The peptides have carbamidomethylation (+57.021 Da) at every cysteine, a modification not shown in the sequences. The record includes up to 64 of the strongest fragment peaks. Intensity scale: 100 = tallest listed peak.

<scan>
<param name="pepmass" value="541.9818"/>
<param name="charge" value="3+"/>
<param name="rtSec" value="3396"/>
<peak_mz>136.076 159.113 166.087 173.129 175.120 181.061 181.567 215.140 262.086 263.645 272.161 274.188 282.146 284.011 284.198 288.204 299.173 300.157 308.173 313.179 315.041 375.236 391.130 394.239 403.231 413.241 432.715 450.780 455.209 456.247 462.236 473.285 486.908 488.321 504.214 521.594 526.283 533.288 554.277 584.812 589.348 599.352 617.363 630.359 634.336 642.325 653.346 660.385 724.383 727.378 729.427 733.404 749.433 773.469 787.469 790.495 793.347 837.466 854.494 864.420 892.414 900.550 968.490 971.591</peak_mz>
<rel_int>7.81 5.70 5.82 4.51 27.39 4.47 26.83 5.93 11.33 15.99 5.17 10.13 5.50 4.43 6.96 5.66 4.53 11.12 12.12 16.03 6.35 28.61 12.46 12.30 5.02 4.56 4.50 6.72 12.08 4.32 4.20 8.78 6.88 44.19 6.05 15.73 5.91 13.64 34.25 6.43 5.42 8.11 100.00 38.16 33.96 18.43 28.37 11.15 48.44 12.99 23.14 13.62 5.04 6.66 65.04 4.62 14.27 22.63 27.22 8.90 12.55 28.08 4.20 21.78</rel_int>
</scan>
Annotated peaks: 175.120 y1 +R | 288.204 y2 +I | 375.236 y3 +S | 488.321 y4 +L | 617.363 y5 +E | 787.469 y6 +K(+42.01) | 394.239 y6^2+ | 900.550 y7 +L | 450.780 y7^2+ | 971.591 y8 +A | 308.173 b2 +K(+42.01)H | 455.209 b3 +M(+15.99) | 554.277 b4 +V | 653.346 b5 +V | 724.383 b6 +A | 837.466 b7 +L | 599.352 y5-H2O | 589.348 b5-CH4SO | 660.385 b6-CH4SO | 773.469 b7-CH4SO | 526.283 a4 | 272.161 int. K(+42.01)E-CO | 282.146 int. K(+42.01)E-H2O | 284.198 int. LK(+42.01) | 300.157 int. K(+42.01)E | 413.241 int. LK(+42.01)E
Peptide: K(+42.01)HM(+15.99)VVALK(+42.01)ELSIR
Reliability: 90%
Mods: acetylation on K1, oxidation on M3 and acetylation on K8 | Monoisotopic mass: 1622.9178 Da | Precursor mass error: +3.5 ppm | Backbone bonds with an ion: 11 of 12 | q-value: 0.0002 | Source protein: Acetyl-CoA carboxylase (ACC1, Q00955) | Position in protein: 521-533 | Species: Saccharomyces cerevisiae | Precursor neutral mass: 1622.924 Da | Stretches of unproven order: K1-H2

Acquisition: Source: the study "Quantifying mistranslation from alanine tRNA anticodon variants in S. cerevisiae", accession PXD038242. Sample origin: Saccharomyces cerevisiae. Sample conditions: material: cells; medium: medium lacking leucine and uracil. Digest: trypsin. Spectra were acquired by HCD fragmentation; the instrument was Orbitrap Eclipse.